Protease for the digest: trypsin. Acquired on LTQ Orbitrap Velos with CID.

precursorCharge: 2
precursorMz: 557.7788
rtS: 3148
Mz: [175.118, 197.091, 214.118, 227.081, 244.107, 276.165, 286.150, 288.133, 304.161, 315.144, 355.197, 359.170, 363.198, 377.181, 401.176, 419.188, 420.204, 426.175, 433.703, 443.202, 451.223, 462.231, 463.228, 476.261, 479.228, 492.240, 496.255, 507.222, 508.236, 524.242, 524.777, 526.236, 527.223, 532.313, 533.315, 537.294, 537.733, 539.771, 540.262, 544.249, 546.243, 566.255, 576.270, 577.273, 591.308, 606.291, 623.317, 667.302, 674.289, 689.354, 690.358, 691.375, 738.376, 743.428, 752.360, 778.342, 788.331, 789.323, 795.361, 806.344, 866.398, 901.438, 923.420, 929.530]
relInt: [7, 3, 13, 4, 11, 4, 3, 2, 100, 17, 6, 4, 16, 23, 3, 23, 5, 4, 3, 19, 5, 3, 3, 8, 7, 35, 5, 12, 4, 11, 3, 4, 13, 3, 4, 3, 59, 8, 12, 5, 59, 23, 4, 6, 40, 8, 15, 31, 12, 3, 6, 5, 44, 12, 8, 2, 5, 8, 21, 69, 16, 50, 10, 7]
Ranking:
1. VNYFVESTR, probability 99%
Formula: C50H75N13O16 | Share of listed intensity explained: 32% | Bonds covered: 7 of 8 | Neutral mass: 1113.543 Da | Order not shown by the fragments: V1-N2
Ions assigned: 175.118 -> y1, 197.091 -> b2-NH3, 214.118 -> b2, 276.165 -> y2, 359.170 -> b3-H2O, 363.198 -> y3, 377.181 -> b3, 451.223 -> y7(2+), 492.240 -> y4, 507.222 -> b4-NH3, 591.308 -> y5, 606.291 -> b5-NH3, 623.317 -> b5, 738.376 -> y6, 752.360 -> b6, 901.438 -> y7, 923.420 -> b8-NH3